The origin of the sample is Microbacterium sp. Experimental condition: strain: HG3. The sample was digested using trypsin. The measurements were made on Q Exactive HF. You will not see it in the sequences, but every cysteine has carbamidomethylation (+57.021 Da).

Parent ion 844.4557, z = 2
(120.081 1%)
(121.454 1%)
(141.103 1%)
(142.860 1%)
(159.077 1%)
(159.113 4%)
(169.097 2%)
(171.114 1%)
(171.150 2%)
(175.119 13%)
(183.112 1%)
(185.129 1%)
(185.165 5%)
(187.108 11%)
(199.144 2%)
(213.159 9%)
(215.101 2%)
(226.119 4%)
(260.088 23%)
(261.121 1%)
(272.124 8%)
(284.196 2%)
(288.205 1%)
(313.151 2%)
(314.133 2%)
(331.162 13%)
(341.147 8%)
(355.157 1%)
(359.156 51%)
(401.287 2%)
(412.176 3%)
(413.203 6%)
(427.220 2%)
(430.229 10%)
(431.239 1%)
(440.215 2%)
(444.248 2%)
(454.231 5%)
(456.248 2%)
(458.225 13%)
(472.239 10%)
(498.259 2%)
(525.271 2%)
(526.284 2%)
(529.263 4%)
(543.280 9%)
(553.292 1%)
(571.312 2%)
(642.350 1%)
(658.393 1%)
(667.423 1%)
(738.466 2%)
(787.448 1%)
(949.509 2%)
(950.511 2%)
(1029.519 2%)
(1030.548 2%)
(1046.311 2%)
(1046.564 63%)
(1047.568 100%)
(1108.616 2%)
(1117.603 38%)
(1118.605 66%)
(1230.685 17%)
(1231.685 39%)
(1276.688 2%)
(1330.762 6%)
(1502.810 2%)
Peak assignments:
mz,ion
175.12,y1
288.21,y2
401.29,y3
658.39,y5
949.51,y7
1046.56,y8
1117.60,y9
1230.69,y10
187.11,b2
359.16,b4
458.23,b5
571.31,b6
642.35,b7
169.10,b2-H2O
226.12,b3-H2O
341.15,b4-H2O
440.22,b5-H2O
553.29,b6-H2O
159.11,a2
331.16,a4
430.23,a5
260.09,int(SGD)
272.12,int(GDV)
284.20,int(VIA)
950.51,y7+i
Likeliest peptide: VSGDVIAPYQQEIIR
Probability correct: 0.99
PTMs: none | Molecular formula: C75H122N20O24 | Theoretical neutral mass: 1686.8941 Da | Matched intensity: 49% | Bonds covered: 10 of 14 | Precursor neutral mass: 1686.897 Da | Order not shown by the fragments: V1-S2, G3-D4, Y9-Q10, Q11-E12